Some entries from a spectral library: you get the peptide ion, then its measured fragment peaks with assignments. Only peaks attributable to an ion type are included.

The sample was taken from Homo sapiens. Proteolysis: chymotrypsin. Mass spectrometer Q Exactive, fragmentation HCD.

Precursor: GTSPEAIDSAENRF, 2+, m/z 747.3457
120.081; 91 <imm(F)>
141.066; 69 <b2-H2O>
157.097; 49 <internal-SP-CO>
159.076; 78 <b2>
166.086; 65 <y1>
185.092; 101 <internal-SP>
199.108; 134 <internal-PE-CO>
227.102; 315 <internal-PE>
228.098; 175 <b3-H2O>
296.124; 122 <internal-SPE-H2O>
298.139; 301 <internal-PEA>
314.134; 102 <internal-SPE>
385.171; 118 <internal-SPEA>
411.223; 94 <internal-PEAI>
436.230; 124 <y3>
525.229; 95 <b6-H2O>
526.250; 92 <internal-PEAID>
543.240; 51 <b6>
565.275; 93 <y4>
615.789; 70 <y11-H2O 2+>
616.286; 80 <y11-NH3 2+>
624.794; 711 <y11 2+>
636.310; 128 <y5>
638.315; 57 <b7-H2O>
656.316; 60 <b7>
659.305; 106 <y12-H2O 2+>
668.310; 128 <y12 2+>
723.341; 441 <y6>
838.367; 1000 <y7>
951.452; 499 <y8>
1022.488; 600 <y9>
1151.533; 204 <y10>
1248.583; 316 <y11>
1335.625; 59 <y12>
Reliability: 99%